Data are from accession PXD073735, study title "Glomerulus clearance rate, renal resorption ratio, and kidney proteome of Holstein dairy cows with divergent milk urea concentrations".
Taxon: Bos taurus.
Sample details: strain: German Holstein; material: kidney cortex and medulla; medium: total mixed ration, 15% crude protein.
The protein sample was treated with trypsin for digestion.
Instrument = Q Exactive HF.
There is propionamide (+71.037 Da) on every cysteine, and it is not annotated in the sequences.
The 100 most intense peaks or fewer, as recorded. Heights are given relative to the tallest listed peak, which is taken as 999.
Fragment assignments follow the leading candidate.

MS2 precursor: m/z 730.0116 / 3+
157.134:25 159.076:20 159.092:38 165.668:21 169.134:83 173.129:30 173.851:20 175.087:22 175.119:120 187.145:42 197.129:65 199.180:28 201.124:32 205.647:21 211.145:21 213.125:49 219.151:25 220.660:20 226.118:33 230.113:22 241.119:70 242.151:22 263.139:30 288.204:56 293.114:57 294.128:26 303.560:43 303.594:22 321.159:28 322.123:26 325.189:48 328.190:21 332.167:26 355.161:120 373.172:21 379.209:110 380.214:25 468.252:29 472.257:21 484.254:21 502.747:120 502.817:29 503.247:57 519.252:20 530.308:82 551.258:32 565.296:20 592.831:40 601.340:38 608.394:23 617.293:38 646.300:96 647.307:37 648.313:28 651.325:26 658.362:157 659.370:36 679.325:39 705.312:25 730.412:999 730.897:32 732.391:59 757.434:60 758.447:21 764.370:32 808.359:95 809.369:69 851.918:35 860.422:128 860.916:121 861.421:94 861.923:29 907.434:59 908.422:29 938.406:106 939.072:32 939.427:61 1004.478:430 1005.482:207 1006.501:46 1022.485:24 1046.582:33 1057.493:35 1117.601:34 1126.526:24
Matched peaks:
175.119	y1+ +R
379.209	y3+ +GF
551.258	y5+ +GD
679.325	y6+ +Q
808.359	y7+ +E
907.434	y8+ +V
1004.478	y9+ +P
502.747	y9++
322.123	b2+ +FC
646.300	b6+
938.406	b8+ +YE
617.293	y11-NH3++
294.128	a2+
226.118	int PAG
325.189	int PAGV
380.214	y3+ M+1
503.247	y9++ M+1
647.307	b6+ M+1
648.313	b6+ M+2
809.369	y7+ M+1
1005.482	y9+ M+1
Likeliest peptide: FCPAGVYEFVPVEQGDGFR
Probability: 0.99
Precursor mass error: +1.6 ppm; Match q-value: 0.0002; Protein: Electron transfer flavoprotein-ubiquinone oxidoreductase, mitochondrial (ETFDH, Q2KIG0); Species: Bos taurus; Measured neutral mass: 2187.013 Da; Residues whose order the peaks leave open: F1-C2, P3-V6, Y7-E8, F9-V10, G15-D16, G17-F18